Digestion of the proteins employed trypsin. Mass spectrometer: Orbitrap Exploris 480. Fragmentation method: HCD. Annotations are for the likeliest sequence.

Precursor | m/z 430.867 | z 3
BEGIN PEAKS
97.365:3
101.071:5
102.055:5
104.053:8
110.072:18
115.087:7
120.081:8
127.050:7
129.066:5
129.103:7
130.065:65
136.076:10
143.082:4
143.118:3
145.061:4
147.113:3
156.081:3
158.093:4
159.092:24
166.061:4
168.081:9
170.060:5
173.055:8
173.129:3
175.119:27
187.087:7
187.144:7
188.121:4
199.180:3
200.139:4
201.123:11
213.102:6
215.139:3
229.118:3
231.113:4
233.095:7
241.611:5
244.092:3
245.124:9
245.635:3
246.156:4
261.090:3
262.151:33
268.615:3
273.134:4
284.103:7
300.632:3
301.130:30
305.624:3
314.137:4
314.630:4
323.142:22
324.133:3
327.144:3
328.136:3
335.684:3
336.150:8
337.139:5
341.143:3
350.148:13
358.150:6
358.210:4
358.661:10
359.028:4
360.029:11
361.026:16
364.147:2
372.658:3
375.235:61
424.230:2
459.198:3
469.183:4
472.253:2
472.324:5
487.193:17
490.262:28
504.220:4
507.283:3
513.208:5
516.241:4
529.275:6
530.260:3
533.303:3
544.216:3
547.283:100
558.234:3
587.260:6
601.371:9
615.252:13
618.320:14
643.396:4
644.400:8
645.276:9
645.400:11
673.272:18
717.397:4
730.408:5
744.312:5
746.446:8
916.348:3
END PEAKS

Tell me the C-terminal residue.
R, arginine.

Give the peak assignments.
y1 +R	175.119
y2 +S	262.151
y3 +L	375.235
y3²⁺	188.121
y4 +D	490.262
y4²⁺	245.635
y5 +G	547.283
y6 +A	618.320
b2 +YH	301.130
b3 +G	358.150
b4 +E	487.193
b5 +W	673.272
b5²⁺	337.139
b6 +A	744.312
b6²⁺	372.658
y1-NH3	158.093
y2-NH3	245.124
y3-NH3	358.210
y4-H2O	472.253
y5-H2O	529.275
y5-NH3	530.260
b4-H2O	469.183
b5-H2O²⁺	328.136
a2	273.134
a4	459.198
a5	645.276
AG-CO internal	101.071
AG internal	129.066
GD-CO internal	145.061
GD internal	173.055
LS-CO internal	173.129
LS internal	201.123
DL internal	229.118
AGD internal	244.092
immonium E	102.055
immonium H	110.072
immonium Y	136.076
immonium W	159.092

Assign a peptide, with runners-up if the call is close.
YHGEWAGDLSR
Confidence: confident, 99%
Next best: none in contention

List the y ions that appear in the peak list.
y1, y2, y3, y4, y5 and y6.

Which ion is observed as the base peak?
The peak at m/z 547.283 is assigned to y5, which represents the last 5 residues (GDLSR), charge 1+.